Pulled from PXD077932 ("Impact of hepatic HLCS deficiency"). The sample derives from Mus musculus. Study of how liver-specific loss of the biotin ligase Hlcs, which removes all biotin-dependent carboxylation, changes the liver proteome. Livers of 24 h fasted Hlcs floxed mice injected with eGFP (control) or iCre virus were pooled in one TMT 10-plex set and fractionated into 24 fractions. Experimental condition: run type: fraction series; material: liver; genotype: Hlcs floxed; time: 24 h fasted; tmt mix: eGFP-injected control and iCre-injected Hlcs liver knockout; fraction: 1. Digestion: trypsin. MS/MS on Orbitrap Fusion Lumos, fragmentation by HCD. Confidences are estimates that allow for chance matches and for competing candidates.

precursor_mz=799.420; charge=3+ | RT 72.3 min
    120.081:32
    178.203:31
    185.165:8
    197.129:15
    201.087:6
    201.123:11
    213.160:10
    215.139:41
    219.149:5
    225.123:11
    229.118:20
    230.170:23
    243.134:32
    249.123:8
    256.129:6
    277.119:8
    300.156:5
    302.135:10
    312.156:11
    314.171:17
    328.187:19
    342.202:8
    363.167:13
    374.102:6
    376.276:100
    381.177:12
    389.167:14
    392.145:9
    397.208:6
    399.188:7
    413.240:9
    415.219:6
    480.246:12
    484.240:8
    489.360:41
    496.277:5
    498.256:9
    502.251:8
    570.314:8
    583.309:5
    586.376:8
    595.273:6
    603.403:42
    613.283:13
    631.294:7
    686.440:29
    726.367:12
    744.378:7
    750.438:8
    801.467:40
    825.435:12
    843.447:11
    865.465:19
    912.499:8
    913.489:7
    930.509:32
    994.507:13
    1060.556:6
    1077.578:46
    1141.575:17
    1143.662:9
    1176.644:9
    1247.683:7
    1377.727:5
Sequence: ELSSVDLVIEAVFEDM(+15.99)NLK(+229.16)
ID confidence: 99%
PTMs: oxidation on M16 and a TMT 6/10/11-plex tag on K19
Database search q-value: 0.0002
Organism: Mus musculus
Stretches of unproven order: E1-L2, S3-D6, I9-V12
Assigned peaks: 376.28 (y1), 1077.58 (y7-CH4SO), 603.40 (y3), 489.36 (y2), 215.14 (a2), 801.47 (y5-CH4SO), 120.08 (imm. F), 930.51 (y6-CH4SO), 243.13 (b2), 686.44 (y4-CH4SO), 230.17 (cleaved tag), 229.12 (int. DL), 328.19 (int. VDL), 865.47 (y5), 1141.58 (y7), 314.17 (int. IEA), 389.17 (int. SSVD), 613.28 (b6-H2O), 994.51 (y6), 726.37 (b7-H2O), 825.44 (b8-H2O), 201.12 (int. LS), 843.45 (b8), 312.16 (b3-H2O), 225.12 (b2-H2O), 302.14 (int. SVD), 213.16 (int. LV), 1176.64 (y8-CH4SO), 392.15 (int. FED), 498.26 (b5-H2O), 413.24 (int. VIEA), 750.44 (y4), 586.38 (y3-NH3), 185.17 (int. LV-CO), 277.12 (int. FE), 249.12 (int. FE-CO), 342.20 (int. VIE), 1247.68 (y9-CH4SO), 399.19 (b4-H2O), 744.38 (b7), 631.29 (b6), 201.09 (int. EA), 415.22 (int. SVDL), 300.16 (int. EAV)